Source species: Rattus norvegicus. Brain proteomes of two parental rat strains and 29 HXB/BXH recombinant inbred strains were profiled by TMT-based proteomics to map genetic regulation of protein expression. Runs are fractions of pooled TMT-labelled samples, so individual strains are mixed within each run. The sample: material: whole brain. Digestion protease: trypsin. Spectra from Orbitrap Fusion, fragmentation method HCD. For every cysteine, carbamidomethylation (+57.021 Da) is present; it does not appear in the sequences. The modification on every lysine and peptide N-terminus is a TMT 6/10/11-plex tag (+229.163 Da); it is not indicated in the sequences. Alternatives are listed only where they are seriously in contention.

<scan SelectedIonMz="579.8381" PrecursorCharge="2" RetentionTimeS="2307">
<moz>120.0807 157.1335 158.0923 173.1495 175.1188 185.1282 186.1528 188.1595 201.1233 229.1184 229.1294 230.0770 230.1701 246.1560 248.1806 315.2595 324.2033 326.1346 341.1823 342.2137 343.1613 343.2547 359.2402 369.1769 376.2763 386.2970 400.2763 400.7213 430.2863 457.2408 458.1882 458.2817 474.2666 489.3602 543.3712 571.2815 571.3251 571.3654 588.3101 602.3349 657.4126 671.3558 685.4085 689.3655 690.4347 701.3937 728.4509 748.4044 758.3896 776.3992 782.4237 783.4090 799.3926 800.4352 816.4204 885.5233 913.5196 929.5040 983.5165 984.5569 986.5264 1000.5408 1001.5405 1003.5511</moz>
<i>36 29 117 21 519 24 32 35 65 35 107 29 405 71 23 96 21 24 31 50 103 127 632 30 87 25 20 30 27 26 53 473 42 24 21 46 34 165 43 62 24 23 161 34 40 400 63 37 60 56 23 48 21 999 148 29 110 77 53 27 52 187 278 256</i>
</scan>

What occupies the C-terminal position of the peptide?
Arginine, symbol R.

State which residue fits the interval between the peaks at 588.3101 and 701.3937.
With a residue mass of 113.0841, leucine or isoleucine (L/I) matches the gap of 113.0836.

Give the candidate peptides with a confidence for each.
LDLNDLAR
Est. probability: 99%

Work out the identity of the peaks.
175.1188 → y1 +R
246.1560 → y2 +A
359.2402 → y3 +L
474.2666 → y4 +D
588.3101 → y5 +N
701.3937 → y6 +L
816.4204 → y7 +D
343.2547 → b1 +L
458.2817 → b2 +D
571.3654 → b3 +L
685.4085 → b4 +N
800.4352 → b5 +D
913.5196 → b6 +L
984.5569 → b7 +A
158.0923 → y1-NH3
229.1294 → y2-NH3
342.2137 → y3-NH3
457.2408 → y4-NH3
571.2815 → y5-NH3
799.3926 → y7-NH3
782.4237 → b5-H2O
783.4090 → b5-NH3
315.2595 → a1
430.2863 → a2
543.3712 → a3
657.4126 → a4
885.5233 → a6
571.3251 → p-NH3++
157.1335 → int LA-CO
185.1282 → int LA
201.1233 → int DL-CO
229.1184 → int DL
230.0770 → int ND
343.1613 → int DLN
458.1882 → int DLND
230.1701 → intact tag